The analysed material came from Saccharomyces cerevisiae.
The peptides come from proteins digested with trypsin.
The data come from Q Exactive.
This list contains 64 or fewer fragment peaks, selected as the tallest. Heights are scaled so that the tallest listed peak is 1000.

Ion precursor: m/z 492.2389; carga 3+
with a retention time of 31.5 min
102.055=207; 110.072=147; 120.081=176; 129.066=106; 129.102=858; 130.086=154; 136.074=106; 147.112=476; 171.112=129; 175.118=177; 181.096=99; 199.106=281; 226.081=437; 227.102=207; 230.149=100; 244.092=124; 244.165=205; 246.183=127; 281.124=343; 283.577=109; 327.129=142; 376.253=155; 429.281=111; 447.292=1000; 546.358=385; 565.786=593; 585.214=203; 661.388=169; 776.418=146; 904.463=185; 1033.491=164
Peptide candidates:
#1 ENTPEQDDVATKK (near certain)
Modified residues: none; Elemental formula: C60H99N17O26; Backbone bonds with an ion: 9 of 12; From protein: DNA topoisomerase 2 (TOP2, P06786); Protein's organism: Saccharomyces cerevisiae; Residues the ladder does not order: E1-N2, P4-E5, T11-K12
Fragment ions: y4 (447.292); y1-H2O (129.102); y10 2+ (565.786); y1 (147.112); b2-H2O (226.081); y5 (546.358); int TP (199.106); int PE (227.102); a1 (102.055); int PEQDD (585.214); y8 (904.463); y6 (661.388); y3 (376.253); y1-NH3 (130.086); y7 (776.418); b3-H2O (327.129); int VA (171.112); b2 (244.092); y4-H2O (429.281); int TK (230.149); int TP-H2O (181.096)